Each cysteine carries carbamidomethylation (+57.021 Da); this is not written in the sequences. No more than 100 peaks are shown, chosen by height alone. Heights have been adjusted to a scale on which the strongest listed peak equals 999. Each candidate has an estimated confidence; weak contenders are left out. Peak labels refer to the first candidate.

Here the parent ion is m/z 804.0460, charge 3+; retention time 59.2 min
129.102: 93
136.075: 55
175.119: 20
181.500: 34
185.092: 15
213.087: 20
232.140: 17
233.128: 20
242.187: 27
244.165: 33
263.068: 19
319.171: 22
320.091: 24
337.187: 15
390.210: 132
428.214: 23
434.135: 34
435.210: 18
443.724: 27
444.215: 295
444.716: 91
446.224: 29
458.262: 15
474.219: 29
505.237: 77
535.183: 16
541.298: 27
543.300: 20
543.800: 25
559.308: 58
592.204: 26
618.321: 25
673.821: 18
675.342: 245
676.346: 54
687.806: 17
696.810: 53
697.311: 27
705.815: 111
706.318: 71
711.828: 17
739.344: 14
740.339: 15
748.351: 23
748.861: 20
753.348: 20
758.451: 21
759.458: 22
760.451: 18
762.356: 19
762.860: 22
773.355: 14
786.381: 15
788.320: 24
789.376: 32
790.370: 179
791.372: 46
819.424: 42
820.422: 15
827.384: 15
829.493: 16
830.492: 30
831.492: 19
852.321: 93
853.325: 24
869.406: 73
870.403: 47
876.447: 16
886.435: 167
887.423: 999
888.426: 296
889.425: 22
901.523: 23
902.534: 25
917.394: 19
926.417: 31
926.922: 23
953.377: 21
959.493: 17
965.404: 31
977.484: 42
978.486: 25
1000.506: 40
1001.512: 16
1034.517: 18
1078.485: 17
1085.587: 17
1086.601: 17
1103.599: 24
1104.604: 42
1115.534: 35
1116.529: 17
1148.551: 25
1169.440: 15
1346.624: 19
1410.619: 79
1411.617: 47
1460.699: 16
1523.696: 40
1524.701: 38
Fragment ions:
| m/z | ion |
|---|---|
| 175.119 | y1 +R |
| 232.140 | y2 +G |
| 319.171 | y3 +S |
| 390.210 | y4 +A |
| 505.237 | y5 +D |
| 618.321 | y6 +L |
| 675.342 | y7 +G |
| 790.370 | y8 +N(+0.98) |
| 887.423 | y9 +P |
| 444.215 | y9++ |
| 1000.506 | y10 +L |
| 1115.534 | y11 +D |
| 926.417 | y19++ |
| 242.187 | b2 +IK |
| 458.262 | b4 +TD |
| 559.308 | b5 +T |
| 819.424 | b7 +PY |
| 876.447 | b8 +G |
| 1034.517 | b10 +TG |
| 1148.551 | b12 +GG |
| 1410.619 | b14 +M(+15.99)D |
| 705.815 | b14++ |
| 1523.696 | b15 +L |
| 762.356 | b15++ |
| 869.406 | y9-H2O |
| 435.210 | y9-H2O++ |
| 541.298 | b5-H2O |
| 1346.624 | b14-CH4SO |
| 696.810 | b14-H2O++ |
| 753.348 | b15-H2O++ |
| 185.092 | PN(+0.98)-CO internal |
| 213.087 | PN(+0.98) internal |
| 263.068 | M(+15.99)D internal |
| 320.091 | GM(+15.99)D internal |
| 446.224 | KTDT internal |
| 136.075 | imm(Y) |
| 444.716 | y9++ M+1 |
| 676.346 | y7 M+1 |
| 697.311 | b14-H2O++ M+1 |
| 706.318 | b14++ M+1 |
| 762.860 | b15++ M+1 |
| 791.372 | y8 M+1 |
| 820.422 | b7 M+1 |
| 870.403 | y9-H2O M+1 |
| 888.426 | y9 M+1 |
| 889.425 | y9 M+2 |
| 926.922 | y19++ M+1 |
| 1001.512 | y10 M+1 |
| 1116.529 | y11 M+1 |
| 1411.617 | b14 M+1 |
| 1524.701 | b15 M+1 |
Proposed peptide: IKTDTPYGTGGGM(+15.99)DLPN(+0.98)GLDASGR
Confidence: 0.99
Modifications: oxidation on M13 and deamidation on N17 | Molecular formula: C100H160N28O39S | Calculated monoisotopic mass: 2409.1118 Da | Mass error: +1.8 ppm | Explained intensity: 73% | From protein: Photosystem II 10 kDa polypeptide, chloroplastic (KIW84_010153, A0A9D5BDU1)

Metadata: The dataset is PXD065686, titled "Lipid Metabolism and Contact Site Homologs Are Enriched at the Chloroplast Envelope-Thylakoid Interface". Sample species: Lathyrus oleraceus. The sample: material: chloroplast membrane fraction; extract: sucrose gradient membrane fraction, in-gel tryptic digest. Proteolysis: trypsin. Recorded on Orbitrap Eclipse.